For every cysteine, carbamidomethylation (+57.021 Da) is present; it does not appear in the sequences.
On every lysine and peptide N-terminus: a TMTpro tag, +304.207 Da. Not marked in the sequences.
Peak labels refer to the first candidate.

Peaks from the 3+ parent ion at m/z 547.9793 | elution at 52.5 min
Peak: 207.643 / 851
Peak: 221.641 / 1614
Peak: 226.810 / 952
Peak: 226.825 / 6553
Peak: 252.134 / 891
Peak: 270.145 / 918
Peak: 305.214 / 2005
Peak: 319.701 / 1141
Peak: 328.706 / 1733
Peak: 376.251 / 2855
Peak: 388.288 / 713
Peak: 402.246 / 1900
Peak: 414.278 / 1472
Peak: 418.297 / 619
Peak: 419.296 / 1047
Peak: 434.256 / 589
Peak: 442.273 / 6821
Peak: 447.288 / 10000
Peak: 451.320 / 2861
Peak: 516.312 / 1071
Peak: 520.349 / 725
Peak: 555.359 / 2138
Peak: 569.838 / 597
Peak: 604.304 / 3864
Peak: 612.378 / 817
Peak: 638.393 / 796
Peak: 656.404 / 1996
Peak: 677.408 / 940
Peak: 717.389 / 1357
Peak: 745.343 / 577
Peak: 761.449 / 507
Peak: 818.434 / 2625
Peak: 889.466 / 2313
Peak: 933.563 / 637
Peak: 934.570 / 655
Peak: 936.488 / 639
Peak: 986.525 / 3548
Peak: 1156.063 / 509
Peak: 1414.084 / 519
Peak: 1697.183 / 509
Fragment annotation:
b1^2	221.641
internal TPA-H2O	252.134
internal TPA	270.145
tag ion	305.214
b3-H2O^2	319.701
b3^2	328.706
y3	402.246
a1	414.278
b1	442.273
b2	555.359
y5	604.304
b3-H2O	638.393
b3	656.404
y6	717.389
y7	818.434
y8	889.466
y9	986.525
Candidate peptides: {"HLTPATISDINR": "99%"}
PTMs: only the fixed ones | Calculated monoisotopic mass: 1640.9171 Da | Backbone bonds with an ion: 8 of 11 | Protein match: Glutathione S-transferase family protein (gst, Q6MIC7) | Neutral mass: 1640.916 Da | Stretches of unproven order: S8-D9, I10-R12

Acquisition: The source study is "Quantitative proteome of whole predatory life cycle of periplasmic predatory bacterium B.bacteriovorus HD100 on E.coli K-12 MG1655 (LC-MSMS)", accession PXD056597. Origin (species): Bdellovibrio bacteriovorus HD100. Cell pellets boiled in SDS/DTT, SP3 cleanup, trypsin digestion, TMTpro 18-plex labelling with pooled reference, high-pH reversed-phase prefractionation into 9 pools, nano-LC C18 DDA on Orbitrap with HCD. Sample conditions: strain: HD100 and K-12 MG1655; material: cell pellet; genotype: wild type; medium: Ca/HEPES buffer. The protease here was trypsin. Instrument used: Orbitrap Fusion Lumos.